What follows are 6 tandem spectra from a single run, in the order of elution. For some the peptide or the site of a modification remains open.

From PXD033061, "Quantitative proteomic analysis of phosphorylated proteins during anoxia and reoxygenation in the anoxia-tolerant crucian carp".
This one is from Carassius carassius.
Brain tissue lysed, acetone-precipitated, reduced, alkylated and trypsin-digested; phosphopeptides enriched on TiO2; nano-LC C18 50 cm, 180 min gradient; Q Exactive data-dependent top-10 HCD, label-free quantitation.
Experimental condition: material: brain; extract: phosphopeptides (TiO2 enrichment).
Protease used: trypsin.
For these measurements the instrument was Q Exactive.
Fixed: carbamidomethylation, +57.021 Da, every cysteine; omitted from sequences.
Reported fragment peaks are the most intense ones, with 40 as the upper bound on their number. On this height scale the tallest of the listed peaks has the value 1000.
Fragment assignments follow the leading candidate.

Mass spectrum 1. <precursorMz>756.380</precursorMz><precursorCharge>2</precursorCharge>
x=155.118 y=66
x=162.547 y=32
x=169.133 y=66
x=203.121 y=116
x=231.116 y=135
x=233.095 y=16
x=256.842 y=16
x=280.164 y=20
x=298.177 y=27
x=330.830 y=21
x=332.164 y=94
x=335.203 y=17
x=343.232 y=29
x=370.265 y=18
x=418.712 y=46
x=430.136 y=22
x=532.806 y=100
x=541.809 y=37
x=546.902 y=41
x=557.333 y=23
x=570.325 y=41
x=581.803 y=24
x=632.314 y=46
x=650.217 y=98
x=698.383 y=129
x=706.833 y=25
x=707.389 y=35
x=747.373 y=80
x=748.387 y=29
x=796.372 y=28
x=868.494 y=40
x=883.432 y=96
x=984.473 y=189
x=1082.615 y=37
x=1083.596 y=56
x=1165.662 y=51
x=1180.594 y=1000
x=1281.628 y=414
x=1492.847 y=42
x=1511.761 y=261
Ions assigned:
y3 343.23
y8 883.43
y9 984.47
y11 1180.59
y12 1281.63
y13 2+ 706.83
b2 231.12
b3 332.16
y11-H3PO4 1082.62
y11-H3PO4 2+ 541.81
y11-H2O 2+ 581.80
y12-H2O 2+ 632.31
a2 203.12
p-H3PO4 2+ 707.39
p-H2O 2+ 747.37
MT internal 233.10
TPV-H2O internal 280.16
TPV internal 298.18
PVTSGK internal 570.33
Proposed peptide: VMTPVTSGKTS(ph)PVK
Probability: 65%
Also possible: VMTPVTSGKT(ph)SPVK [15%]; VMTPVTS(ph)GKTSPVK [10%]
Precursor neutral mass: 1510.745 Da

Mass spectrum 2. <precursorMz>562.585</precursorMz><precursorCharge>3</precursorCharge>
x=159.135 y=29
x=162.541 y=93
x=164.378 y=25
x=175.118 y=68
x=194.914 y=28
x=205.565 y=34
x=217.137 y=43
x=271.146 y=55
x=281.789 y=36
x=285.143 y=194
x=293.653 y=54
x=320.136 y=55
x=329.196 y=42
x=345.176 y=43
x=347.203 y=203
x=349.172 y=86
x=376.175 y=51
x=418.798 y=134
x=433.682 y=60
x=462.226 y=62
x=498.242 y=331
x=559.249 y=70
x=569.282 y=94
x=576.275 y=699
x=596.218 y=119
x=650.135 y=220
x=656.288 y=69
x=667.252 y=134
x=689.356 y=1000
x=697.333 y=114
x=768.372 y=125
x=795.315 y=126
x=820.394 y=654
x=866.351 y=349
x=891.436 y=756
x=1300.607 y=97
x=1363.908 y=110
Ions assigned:
y1 175.12
y3 347.20
y4 462.23
y5 576.28
y6 689.36
y6 2+ 345.18
y7 820.39
y8 891.44
b5 596.22
b6 667.25
b7 795.32
b8 866.35
b8 2+ 433.68
y3-H2O 329.20
y5-NH3 559.25
b5-H3PO4 498.24
b6-H3PO4 569.28
b6-H3PO4 2+ 285.14
b7-H3PO4 697.33
b7-H3PO4 2+ 349.17
b8-H3PO4 768.37
Proposed peptide: RTGS(ph)NAQAMLNDTAR
Probability: 60%
Also possible: RT(ph)GSNAQAMLNDTAR [40%]
Precursor neutral mass: 1684.733 Da

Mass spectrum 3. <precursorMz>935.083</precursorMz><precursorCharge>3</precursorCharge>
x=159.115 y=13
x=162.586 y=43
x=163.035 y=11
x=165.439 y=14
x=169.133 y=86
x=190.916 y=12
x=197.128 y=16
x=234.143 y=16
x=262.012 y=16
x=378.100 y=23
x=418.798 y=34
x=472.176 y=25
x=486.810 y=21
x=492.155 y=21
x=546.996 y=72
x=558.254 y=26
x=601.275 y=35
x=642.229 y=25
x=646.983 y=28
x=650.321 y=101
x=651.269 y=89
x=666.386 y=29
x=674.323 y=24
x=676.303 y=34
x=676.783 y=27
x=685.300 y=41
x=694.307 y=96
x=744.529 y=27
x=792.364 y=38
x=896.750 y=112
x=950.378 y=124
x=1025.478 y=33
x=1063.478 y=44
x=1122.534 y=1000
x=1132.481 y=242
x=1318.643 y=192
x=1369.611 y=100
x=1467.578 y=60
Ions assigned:
y2 234.14
y6 666.39
y9 1025.48
y10 1122.53
y12 1318.64
b5 651.27
b8 950.38
b9 1063.48
b10-H3PO4 1132.48
b13-H2O 1467.58
b13-H3PO4 2+ 694.31
b15-H3PO4 2+ 792.36
PV-CO internal 169.13
PV internal 197.13
Proposed peptide: SYRDEPSDLS(ph)PGTPVPDEDSVVFSK
Probability: 85%
Molecular formula: C118H180N29O48P; Calculated mass: 2802.2273 Da; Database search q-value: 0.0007; Precursor neutral mass: 2802.227 Da

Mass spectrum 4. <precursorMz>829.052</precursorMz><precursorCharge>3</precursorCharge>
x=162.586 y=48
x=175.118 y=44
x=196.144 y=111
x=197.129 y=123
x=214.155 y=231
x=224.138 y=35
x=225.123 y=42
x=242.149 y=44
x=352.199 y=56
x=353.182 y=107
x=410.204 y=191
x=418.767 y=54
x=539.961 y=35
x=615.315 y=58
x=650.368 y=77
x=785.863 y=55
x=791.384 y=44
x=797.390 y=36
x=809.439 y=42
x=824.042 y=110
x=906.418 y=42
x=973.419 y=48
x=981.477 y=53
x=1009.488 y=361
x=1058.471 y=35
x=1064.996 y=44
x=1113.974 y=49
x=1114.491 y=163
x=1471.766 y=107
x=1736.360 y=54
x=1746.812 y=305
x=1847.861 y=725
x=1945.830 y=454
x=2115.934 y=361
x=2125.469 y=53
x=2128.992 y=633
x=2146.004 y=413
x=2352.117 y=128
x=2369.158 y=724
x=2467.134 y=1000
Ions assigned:
y1 175.12
y16 1945.83
y16 2+ 973.42
y18 2115.93
y18 2+ 1058.47
b2 242.15
y5-H3PO4 615.32
y15-H3PO4 1746.81
y16-H3PO4 1847.86
y18-H3PO4 2+ 1009.49
y19-H3PO4 2146.00
b2-H2O 224.14
b2-NH3 225.12
b3-H2O 352.20
b3-NH3 353.18
b4-NH3 410.20
a2 214.16
Proposed peptide: QIQGLTCDLESLRGSNES(ph)LER
Probability: 35%
Also possible: QIQGLTCDLESLRGS(ph)NESLER [35%]; QIQGLTCDLES(ph)LRGSNESLER [20%]
Precursor neutral mass: 2484.134 Da

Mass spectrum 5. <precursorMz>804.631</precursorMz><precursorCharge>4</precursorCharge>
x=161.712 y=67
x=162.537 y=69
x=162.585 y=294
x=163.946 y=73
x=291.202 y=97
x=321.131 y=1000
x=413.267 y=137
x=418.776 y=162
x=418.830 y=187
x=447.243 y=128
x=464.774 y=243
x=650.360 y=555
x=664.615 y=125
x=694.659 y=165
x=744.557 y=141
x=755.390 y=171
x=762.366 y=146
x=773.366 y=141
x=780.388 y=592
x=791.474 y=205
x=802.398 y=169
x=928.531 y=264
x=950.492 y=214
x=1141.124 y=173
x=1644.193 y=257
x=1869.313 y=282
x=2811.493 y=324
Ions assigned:
y6 791.47
y7 928.53
y7 2+ 464.77
b7 802.40
y16-H3PO4 2+ 950.49
Proposed peptide: RTNPFGESGGSKSEESEDS(ph)ILHQLYIVR
Probability: 15%
Also possible: RTNPFGESGGSKSEES(ph)EDSILHQLYIVR [15%]; RTNPFGESGGSKS(ph)EESEDSILHQLYIVR [15%]; RTNPFGESGGS(ph)KSEESEDSILHQLYIVR [5%]
Precursor neutral mass: 3214.495 Da

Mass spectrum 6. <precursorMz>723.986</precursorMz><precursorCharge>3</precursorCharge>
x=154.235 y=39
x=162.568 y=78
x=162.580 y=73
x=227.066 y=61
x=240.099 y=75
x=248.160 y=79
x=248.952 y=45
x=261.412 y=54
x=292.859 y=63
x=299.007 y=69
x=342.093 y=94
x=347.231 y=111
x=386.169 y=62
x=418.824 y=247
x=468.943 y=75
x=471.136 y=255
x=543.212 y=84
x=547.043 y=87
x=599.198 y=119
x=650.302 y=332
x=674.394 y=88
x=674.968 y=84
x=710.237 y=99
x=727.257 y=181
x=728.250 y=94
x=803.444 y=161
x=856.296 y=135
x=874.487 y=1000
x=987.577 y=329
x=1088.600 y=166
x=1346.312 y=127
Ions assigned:
y2 248.16
y3 347.23
y7 803.44
y8 874.49
y9 987.58
y10 1088.60
b2-H3PO4 227.07
b3-H3PO4 342.09
b4-H3PO4 471.14
b5-H3PO4 599.20
b6-H3PO4 727.26
b7-H3PO4 856.30
EQQ internal 386.17
Proposed peptide: (ac)-S(ph)DDEQQEQTIAEDLVVTK
Probability: 99%
Molecular formula: C86H141N22O41P; Calculated mass: 2168.9362 Da; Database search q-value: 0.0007; Precursor neutral mass: 2168.936 Da